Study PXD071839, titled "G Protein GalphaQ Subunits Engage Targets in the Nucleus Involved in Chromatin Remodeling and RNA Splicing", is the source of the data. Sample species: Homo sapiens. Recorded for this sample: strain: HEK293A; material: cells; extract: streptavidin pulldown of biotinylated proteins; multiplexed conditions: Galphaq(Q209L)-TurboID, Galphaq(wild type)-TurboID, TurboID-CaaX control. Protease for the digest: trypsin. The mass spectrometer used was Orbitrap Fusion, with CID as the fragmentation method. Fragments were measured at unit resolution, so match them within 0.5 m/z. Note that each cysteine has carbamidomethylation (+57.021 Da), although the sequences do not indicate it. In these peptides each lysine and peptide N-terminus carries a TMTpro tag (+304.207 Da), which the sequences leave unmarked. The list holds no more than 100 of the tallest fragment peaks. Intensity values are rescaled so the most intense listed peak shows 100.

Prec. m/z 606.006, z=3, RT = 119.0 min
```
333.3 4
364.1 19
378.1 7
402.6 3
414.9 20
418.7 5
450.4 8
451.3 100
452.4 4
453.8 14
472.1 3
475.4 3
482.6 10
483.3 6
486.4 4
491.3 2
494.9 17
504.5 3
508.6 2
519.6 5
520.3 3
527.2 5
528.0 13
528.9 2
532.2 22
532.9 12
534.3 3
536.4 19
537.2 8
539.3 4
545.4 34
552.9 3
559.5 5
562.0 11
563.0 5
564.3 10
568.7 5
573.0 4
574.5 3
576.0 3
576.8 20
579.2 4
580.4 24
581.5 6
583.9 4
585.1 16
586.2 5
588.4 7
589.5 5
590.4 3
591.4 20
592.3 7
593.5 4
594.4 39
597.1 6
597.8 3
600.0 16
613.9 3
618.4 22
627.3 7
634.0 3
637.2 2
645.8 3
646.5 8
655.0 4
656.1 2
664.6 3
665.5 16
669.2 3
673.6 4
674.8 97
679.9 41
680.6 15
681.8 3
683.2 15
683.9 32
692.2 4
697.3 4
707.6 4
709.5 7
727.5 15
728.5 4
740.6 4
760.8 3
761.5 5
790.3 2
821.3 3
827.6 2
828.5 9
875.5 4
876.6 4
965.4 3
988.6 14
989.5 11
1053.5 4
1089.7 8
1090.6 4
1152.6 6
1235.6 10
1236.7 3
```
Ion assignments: 451.3 [y1 +K], 580.4 [y2 +E], 727.5 [y3 +M(+15.99)], 828.5 [y4 +T], 414.9 [y4^2], 646.5 [b3 +Q(+0.98)VL], 761.5 [b4 +D], 875.5 [b5 +N], 988.6 [b6 +L], 494.9 [b6^2], 1089.7 [b7 +T], 545.4 [b7^2], 576.8 [y7-18^2], 536.4 [b7-18^2], 618.4 [a3], 600.0 [precursor-18^3], 452.4 [y1 13C], 581.5 [y2 13C], 728.5 [y3 13C], 989.5 [b6 13C], 1090.6 [b7 13C]
Possible identities: {"Q(+0.98)VLDNLTM(+15.99)EK": "75%", "QVLDN(+0.98)LTM(+15.99)EK": "25%"}
Protein's organism: Homo sapiens
Neutral mass: 1814.996 Da